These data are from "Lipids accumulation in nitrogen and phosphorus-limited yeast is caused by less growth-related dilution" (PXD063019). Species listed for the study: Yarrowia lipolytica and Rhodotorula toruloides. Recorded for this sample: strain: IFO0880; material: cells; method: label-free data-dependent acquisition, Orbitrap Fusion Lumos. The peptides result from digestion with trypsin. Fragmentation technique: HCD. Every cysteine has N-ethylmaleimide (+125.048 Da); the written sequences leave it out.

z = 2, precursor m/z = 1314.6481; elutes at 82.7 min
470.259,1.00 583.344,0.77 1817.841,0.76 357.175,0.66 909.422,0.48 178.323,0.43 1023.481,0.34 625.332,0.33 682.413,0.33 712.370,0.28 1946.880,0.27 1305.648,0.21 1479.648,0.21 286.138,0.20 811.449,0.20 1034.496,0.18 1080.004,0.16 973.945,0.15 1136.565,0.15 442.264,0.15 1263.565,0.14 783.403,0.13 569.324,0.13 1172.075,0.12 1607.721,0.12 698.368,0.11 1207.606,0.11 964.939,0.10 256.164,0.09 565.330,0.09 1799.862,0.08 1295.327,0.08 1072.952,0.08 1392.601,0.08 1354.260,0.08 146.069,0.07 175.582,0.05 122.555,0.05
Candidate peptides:
1) DVAALIVEPIQSEGGDNHASPSFFK, probability 99%
Elemental formula: C117H178N30O39 | Mass error: -1.9 ppm | Intensity explained: 87% | Precursor neutral mass: 2627.282 Da | Stretches of unproven order: D1-V2, P9-I10, G14-D16, N17-H18, P21-K25
Peak identities: 256.16 -> int(AAL); 286.14 -> b3; 357.18 -> b4; 442.26 -> a5; 470.26 -> b5; 565.33 -> b6-H2O; 583.34 -> b6; 625.33 -> y5; 682.41 -> b7; 712.37 -> y6; 783.40 -> y7; 811.45 -> b8; 909.42 -> y17²⁺; 964.94 -> y18-H2O²⁺; 973.95 -> y18²⁺; 1023.48 -> y19²⁺; 1034.50 -> y9; 1080.00 -> y20²⁺; 1136.57 -> y21²⁺; 1172.08 -> y22²⁺; 1207.61 -> y23²⁺; 1263.57 -> y12; 1305.65 -> precursor-H2O²⁺; 1392.60 -> y13; 1479.65 -> y14; 1607.72 -> y15; 1817.84 -> y17; 1946.88 -> y18